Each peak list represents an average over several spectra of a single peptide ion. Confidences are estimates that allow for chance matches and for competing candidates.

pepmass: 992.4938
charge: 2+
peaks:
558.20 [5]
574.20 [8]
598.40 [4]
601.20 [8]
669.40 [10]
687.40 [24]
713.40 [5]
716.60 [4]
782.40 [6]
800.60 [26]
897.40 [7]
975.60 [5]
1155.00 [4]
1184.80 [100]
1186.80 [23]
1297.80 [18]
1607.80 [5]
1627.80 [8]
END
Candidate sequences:
* MAEIEIIPVNSADAGNPSR	probable
PTMs: none | Formula: C83H138N24O30S | Monoisotopic mass: 1982.9731 Da | Matched intensity: 80% | Backbone bonds with an ion: 6 of 18 | Residues the ladder does not order: M1-E5, V9-A12, A14-R19
Peak annotations:
| m/z | ion |
|---|---|
| 601.20 | y6 |
| 716.60 | y7 +D |
| 1184.80 | y12 |
| 1297.80 | y13 +I |
| 574.20 | b5 |
| 687.40 | b6 +I |
| 800.60 | b7 +I |
| 897.40 | b8 +P |
| 669.40 | b6-H2O |
| 782.40 | b7-H2O |
| 1607.80 | b16-H2O |

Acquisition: The sample material stems from Danio rerio. MS/MS fragmentation: CID. Fragment m/z values are accurate only to about 0.5.